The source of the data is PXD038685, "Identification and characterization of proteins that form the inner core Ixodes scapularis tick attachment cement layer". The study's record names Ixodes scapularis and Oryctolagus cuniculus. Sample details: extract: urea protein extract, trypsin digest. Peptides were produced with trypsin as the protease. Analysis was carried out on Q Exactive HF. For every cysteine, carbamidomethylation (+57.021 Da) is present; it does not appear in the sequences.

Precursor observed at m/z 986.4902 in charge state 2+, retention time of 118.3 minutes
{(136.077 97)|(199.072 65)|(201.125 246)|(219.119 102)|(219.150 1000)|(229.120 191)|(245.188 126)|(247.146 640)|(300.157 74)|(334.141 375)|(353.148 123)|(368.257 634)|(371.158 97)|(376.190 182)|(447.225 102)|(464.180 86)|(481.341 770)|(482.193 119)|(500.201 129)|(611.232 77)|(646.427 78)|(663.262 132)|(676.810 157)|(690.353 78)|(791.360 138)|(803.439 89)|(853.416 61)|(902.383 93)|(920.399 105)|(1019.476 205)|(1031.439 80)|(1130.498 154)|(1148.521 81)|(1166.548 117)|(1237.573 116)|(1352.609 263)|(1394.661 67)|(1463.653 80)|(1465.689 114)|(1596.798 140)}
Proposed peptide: FVEPGSEEYKEVFADLL
Confidence: highly likely
Other candidates: nothing close
Mass error: +7.4 ppm | Bond coverage: 5 of 16 | Protein: Putative vitellogenin-1 (A0A4D5RGV6) | Organism: Ixodes scapularis | Precursor neutral mass: 1970.966 Da | Peptide ends: one end was not made by the enzyme | Order not shown by the fragments: F1-V2, P4-K10, E11-V12, F13-D15
Annotated peaks: 219.150 is a2; 247.146 is b2; 334.141 is int. FAD; 376.190 is b3; 1596.798 is y14; 500.201 is int. PGSEE; 245.188 is y2; 1166.548 is b10; 447.225 is int. EVFA; 136.077 is immonium Y; 371.158 is int. EPGS; 300.157 is int. ADL; 1394.661 is b12